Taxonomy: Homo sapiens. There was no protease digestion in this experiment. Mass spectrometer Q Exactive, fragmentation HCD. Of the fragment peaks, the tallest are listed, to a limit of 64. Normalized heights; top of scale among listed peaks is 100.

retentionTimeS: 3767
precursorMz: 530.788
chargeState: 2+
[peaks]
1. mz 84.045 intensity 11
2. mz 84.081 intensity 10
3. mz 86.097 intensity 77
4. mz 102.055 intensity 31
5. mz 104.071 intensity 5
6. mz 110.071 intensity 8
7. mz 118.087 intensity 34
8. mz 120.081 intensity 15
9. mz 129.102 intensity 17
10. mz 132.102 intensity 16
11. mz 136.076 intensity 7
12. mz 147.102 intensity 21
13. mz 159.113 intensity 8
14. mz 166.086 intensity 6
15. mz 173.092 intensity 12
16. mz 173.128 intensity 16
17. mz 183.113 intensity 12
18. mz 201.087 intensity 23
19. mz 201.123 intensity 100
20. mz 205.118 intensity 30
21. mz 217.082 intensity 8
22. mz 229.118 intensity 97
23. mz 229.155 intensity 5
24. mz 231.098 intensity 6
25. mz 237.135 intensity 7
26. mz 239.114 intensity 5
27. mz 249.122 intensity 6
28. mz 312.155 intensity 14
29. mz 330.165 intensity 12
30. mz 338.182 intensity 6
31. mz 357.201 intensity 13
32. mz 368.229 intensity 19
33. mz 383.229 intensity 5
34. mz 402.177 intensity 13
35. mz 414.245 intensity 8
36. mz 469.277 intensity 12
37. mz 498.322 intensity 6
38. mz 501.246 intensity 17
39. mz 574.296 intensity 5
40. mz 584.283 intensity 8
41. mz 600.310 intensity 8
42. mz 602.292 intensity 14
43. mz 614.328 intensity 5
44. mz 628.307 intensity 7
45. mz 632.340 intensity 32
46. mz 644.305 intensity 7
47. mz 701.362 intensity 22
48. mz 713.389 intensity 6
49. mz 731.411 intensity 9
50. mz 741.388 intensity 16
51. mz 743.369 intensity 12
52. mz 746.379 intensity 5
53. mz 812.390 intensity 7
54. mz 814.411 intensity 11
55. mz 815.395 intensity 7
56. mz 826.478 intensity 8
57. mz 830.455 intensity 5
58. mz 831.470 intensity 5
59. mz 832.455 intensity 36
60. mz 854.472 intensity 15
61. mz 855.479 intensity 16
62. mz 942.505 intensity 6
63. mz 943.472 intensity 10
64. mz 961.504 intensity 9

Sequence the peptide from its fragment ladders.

The 2+ precursor ion, m/z 530.788, has neutral mass 1059.561 Da.

y series, C-terminal residue first, counted from water plus a proton (19.018):
y1 132.102: +113.084 = L/I
y3 368.229: +236.127 = a gap, perhaps H + V
y4 469.277: +101.048 = T
y5 632.340: +163.063 = Y
y6 731.411: +99.071 = V
y7 832.455: +101.044 = T
y8 961.504: +129.049 = E
Mass difference, last y ion to MH+: 99.06 = V

b ladder as read from the N-terminus, with a proton (1.007) as the base:
b2 229.118: +228.111 = a gap, perhaps D + L/I, or E + V, or M + P
b3 330.165: +101.047 = T

The steps fix VETVYT[gap 236.127]L, where a mass stands for residues that they leave open. Mass does not tell L from I, so L stands for either.

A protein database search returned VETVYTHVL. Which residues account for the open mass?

The gap of 236.127 is HV, calculated 236.127.
The whole peptide comes to 1059.560 Da, against 1059.561 measured.

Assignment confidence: very high, 99%
Assignments: 201.123 a2, 229.118 b2, 86.097 imm L/I, 832.455 y7, 632.340 y5, 102.055 imm E, 368.229 y3, 501.246 internal-VYTH, 132.102 y1, 312.155 b3-H2O, 402.177 internal-YTH, 357.201 y6-H2O++, 469.277 y4, 330.165 b3, 84.045 imm E-H2O, 961.504 y8, 731.411 y6, 110.071 imm H, 237.135 internal-HV, 136.076 imm Y, 812.390 b7-H2O, 338.182 internal-THV, 231.098 internal-ET, 239.114 internal-TH, 614.328 y5-H2O